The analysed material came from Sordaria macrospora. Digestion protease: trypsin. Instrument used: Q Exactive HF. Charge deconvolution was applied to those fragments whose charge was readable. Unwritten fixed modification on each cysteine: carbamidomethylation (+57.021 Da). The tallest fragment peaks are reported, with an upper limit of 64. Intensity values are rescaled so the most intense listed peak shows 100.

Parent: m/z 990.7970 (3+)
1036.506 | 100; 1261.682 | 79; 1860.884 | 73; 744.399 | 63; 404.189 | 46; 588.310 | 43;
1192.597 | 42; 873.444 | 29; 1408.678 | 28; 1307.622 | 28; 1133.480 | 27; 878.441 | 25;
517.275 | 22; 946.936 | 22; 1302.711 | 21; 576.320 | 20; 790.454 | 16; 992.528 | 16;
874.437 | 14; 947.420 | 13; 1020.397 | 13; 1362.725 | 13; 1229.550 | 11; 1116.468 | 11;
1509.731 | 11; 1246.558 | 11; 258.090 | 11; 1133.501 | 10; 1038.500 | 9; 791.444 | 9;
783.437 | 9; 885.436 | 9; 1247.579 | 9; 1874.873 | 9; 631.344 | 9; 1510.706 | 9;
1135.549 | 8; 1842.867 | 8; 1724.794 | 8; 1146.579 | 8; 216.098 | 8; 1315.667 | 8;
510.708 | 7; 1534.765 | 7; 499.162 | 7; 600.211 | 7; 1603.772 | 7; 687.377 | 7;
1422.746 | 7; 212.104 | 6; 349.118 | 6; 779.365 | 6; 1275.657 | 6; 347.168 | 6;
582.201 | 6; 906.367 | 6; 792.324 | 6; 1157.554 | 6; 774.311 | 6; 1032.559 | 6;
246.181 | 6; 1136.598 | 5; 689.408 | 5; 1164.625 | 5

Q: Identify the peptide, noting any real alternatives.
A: SGGM[Oxidation]SNELNNIISQTTDGVYEGVAIGGDR [99%]

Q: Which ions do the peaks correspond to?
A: 216.10 (int SQ) | 347.17 (y3) | 349.12 (b4) | 404.19 (y4) | 517.28 (y5) | 588.31 (y6) | 687.38 (y7) | 744.40 (y8) | 774.31 (b8-H2O) | 792.32 (b8) | 873.44 (y9) | 906.37 (b9) | 1020.40 (b10) | 1036.51 (y10) | 1116.47 (b11-NH3) | 1133.48 (b11) | 1146.58 (y22++) | 1192.60 (y12) | 1229.55 (b12-NH3) | 1246.56 (b12) | 1307.62 (y13) | 1408.68 (y14) | 1509.73 (y15) | 1724.79 (y17)

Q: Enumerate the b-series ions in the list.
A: b4, b8, b9, b10, b11 and b12.

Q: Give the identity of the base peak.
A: Peak m/z 1036.506 -> y10: the last 10 residues (YEGVAIGGDR), charge 1+.

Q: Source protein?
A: ATP citrate synthase (acl1, A0A8S8ZNB4), residues 223 to 251.